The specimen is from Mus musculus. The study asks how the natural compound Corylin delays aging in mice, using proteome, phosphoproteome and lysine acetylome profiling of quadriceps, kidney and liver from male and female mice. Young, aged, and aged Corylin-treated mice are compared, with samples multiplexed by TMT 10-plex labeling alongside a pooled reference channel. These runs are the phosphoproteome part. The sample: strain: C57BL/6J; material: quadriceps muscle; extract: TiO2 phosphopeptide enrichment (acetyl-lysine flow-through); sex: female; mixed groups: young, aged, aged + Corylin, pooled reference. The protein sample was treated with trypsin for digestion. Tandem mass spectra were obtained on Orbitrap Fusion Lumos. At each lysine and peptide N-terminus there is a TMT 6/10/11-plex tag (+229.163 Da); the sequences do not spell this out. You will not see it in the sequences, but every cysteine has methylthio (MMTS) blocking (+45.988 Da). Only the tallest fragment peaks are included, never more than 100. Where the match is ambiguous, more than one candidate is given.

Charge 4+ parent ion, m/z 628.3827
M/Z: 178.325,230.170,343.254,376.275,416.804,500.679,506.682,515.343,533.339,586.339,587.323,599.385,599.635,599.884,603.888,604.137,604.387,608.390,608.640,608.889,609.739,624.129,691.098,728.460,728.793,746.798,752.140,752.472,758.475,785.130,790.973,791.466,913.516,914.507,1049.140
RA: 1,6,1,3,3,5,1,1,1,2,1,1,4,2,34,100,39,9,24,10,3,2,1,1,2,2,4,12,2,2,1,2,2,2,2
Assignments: whole tag (230.170) | b1 (343.254) | y1 (376.275) | y3^2 (416.804) | y5-H3PO4^2 (515.343) | y7^3 (533.339) | b3 (586.339) | precursor-H3PO4^4 (603.888) | precursor-NH3^4 (624.129) | b10-H3PO4^2 (790.973) | b6 (913.516)
Candidate peptides:
* LQDLVDKLQS(ph)KVK, 0.99
Calculated mass: 2509.5056 Da | Precursor error: -1.6 ppm | Share of listed intensity explained: 20% | Backbone bonds with an ion: 5 of 12 | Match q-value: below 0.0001 | Neutral mass: 2509.502 Da